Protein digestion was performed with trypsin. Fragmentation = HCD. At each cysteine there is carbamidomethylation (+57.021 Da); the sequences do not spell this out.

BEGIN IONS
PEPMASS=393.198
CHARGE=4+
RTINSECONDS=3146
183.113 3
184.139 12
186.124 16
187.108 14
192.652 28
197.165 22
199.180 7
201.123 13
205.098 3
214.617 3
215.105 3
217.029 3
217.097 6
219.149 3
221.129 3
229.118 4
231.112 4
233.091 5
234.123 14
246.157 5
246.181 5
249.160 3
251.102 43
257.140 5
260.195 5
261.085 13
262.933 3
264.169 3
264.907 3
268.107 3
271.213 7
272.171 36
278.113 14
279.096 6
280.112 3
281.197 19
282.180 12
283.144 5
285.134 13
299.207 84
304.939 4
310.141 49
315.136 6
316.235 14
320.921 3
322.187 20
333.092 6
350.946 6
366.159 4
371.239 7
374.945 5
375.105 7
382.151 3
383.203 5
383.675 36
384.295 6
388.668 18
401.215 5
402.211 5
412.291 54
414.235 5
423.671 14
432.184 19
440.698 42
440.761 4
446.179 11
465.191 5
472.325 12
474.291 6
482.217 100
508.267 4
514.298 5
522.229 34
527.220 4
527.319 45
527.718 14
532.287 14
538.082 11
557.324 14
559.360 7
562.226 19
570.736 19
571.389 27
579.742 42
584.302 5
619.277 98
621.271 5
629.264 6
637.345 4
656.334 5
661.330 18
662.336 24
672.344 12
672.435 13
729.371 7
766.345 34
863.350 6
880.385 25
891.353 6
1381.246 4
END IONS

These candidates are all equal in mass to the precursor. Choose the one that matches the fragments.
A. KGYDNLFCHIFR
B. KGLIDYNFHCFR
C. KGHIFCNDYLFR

Final answer: B, KGLIDYNFHCFR. Matched b and y ion counts: 2 for A, 14 for B and 2 for C.

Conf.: secure
Ions assigned: 186.12 b2, 201.12 internal ID-CO, 229.12 internal ID, 251.10 internal DY-CO, 257.14 internal FH-CO, 271.21 a3, 278.11 internal YN, 279.10 internal DY, 281.20 b3-H2O, 282.18 b3-NH3, 285.13 internal FH, 299.21 b3, 310.14 y4++, 322.19 y2, 383.68 y5++, 384.30 a4, 412.29 b4, 432.18 y6-NH3++, 440.70 y6++, 465.19 y3-NH3, 482.22 y3, 522.23 y7++, 527.32 b5, 570.74 y8-H2O++, 579.74 y8++, 619.28 y4, 766.35 y5, 880.39 y6